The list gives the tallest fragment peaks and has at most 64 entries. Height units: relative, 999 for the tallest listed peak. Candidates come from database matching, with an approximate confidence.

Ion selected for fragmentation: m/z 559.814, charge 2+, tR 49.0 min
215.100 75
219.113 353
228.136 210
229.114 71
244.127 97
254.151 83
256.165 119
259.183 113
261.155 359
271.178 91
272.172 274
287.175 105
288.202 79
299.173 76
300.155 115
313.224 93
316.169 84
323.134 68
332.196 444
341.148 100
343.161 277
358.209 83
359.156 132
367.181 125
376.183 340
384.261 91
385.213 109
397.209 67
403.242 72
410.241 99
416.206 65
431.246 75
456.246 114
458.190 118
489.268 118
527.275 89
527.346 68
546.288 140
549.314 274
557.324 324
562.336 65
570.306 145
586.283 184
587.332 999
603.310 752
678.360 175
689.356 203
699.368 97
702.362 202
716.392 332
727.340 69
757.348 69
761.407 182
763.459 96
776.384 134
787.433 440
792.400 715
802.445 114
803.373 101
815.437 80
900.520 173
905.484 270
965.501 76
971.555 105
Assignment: FALALGGLDNK (prob. 99%)
Modifications: none | Elemental formula: C51H83N13O15 | Calculated mass: 1117.6132 Da | Matched intensity: 42% | Observed mass: 1117.613 Da | Order not shown by the fragments: N10-K11
Peak annotations: {"261.155": "y2", "376.183": "y3", "489.268": "y4", "546.288": "y5", "603.310": "y6", "716.392": "y7", "787.433": "y8", "900.520": "y9", "971.555": "y10", "219.113": "b2", "332.196": "b3", "244.127": "y2-NH3", "359.156": "y3-NH3", "586.283": "y6-NH3", "699.368": "y7-NH3", "385.213": "y8-H2O^2", "228.136": "internal-LGG", "256.165": "internal-ALA", "299.173": "internal-ALGG", "343.161": "internal-LDN"}

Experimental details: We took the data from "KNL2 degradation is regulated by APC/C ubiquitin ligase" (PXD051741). Sample origin: Arabidopsis thaliana. Sample conditions: extract: IgG bead affinity purification, in-gel tryptic digest. Proteins were cut into peptides with trypsin. Spectra from maXis.